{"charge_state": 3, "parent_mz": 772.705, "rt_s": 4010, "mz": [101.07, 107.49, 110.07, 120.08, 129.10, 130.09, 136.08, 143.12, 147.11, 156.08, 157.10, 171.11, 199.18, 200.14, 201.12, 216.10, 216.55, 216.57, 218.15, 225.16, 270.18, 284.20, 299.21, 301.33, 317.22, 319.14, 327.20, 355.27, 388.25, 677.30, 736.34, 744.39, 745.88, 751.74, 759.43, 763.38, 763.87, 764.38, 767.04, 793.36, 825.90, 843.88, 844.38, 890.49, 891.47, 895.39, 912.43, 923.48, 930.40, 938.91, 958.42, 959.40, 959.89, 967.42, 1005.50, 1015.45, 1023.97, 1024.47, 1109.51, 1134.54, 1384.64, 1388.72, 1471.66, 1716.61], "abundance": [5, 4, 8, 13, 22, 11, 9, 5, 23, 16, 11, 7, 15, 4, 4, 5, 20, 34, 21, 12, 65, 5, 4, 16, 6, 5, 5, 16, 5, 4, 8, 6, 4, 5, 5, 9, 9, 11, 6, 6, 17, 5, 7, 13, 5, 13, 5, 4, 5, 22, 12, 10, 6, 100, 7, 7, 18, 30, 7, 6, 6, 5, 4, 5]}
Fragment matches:
- y1 +K, 147.11
- y2 +A, 218.15
- y3 +V, 317.22
- y4 +A, 388.25
- y8, 759.43
- y9 +M, 890.49
- y10 +D, 1005.50
- y11 +E, 1134.54
- y13 +SY, 1384.64
- y14 +S, 1471.66
- y14(2+), 736.34
- y15(2+) +N, 793.36
- y16(2+) +T, 843.88
- y17(2+) +C, 895.39
- y18(2+) +S, 938.91
- y19(2+) +G, 967.42
- y20(2+) +I, 1023.97
- b2 +VG, 157.10
- b3 +L, 270.18
- y1-NH3, 130.09
- y2-H2O, 200.14
- y2-NH3, 201.12
- y3-H2O, 299.21
- y18-NH3(2+), 930.40
- y19-H2O(2+), 958.42
- y20-NH3(2+), 1015.45
- a2, 129.10
- int(GL-CO), 143.12
- int(GL), 171.11
- int(TN), 216.10
- int(GLI), 284.20
- imm Y, 136.08
- y16(2+) 13C, 844.38
- y20(2+) 13C, 1024.47
Rank 1: VGLIGSCTNSSYEDMGRSAAVAK (confidence 99%)
Mods: none | Calculated mass: 2315.0886 Da | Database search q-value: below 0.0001 | From protein: Aconitate hydratase, mitochondrial (Aco2, Q99KI0) | Residues: 379-401 | Organism: Mus musculus | Order not shown by the fragments: V1-G2, S11-Y12, G16-A19

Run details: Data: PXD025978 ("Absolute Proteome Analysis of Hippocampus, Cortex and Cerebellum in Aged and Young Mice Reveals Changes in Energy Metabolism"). Origin (species): Mus musculus. The sample: strain: C57BL/10J; extract: SDS lysate, MED FASP LysC and trypsin digest. The protease here was trypsin. The mass spectrometer used was Q Exactive HF, with HCD as the fragmentation method.